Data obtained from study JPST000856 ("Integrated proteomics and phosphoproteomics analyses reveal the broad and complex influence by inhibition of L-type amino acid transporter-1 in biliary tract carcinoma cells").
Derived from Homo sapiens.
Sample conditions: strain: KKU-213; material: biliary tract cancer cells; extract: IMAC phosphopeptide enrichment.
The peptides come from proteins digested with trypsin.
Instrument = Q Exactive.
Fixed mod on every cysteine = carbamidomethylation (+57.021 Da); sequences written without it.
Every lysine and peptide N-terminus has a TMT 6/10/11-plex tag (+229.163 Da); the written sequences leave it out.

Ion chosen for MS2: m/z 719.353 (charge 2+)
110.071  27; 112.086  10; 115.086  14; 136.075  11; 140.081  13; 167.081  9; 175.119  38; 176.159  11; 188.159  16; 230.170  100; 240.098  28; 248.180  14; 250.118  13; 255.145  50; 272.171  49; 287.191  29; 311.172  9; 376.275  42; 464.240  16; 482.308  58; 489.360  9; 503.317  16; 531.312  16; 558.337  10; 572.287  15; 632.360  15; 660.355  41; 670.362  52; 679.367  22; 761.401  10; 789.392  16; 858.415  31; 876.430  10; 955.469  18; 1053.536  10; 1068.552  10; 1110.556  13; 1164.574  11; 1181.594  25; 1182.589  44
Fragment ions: imm(R-NH3) = 112.086 | y1 = 175.119 | whole tag = 230.170 | y2-NH3 = 255.145 | y2 = 272.171 | b1 = 287.191 | y4 = 482.308 | a3 = 503.317 | b3 = 531.312 | a4 = 632.360 | b4 = 660.355 | prec-H3PO4^2+ = 670.362 | a5 = 761.401 | b5 = 789.392 | b6-H3PO4 = 858.415 | b7-H3PO4 = 955.469 | y9-H3PO4 = 1053.536 | b8-H3PO4 = 1068.552
Match: GPFEES(ph)PLPR
Match probability: 0.99
Competing matches: none found
Mods: phosphorylation on S6; Intensity explained: 60%; Cleavages seen: 7 of 9; From protein: Protein ENTREP3 (ENTREP3, P81408); Location: 384-393; Organism: Homo sapiens; Neutral mass: 1436.691 Da; Residues whose order the peaks leave open: P2-F3, P7-L8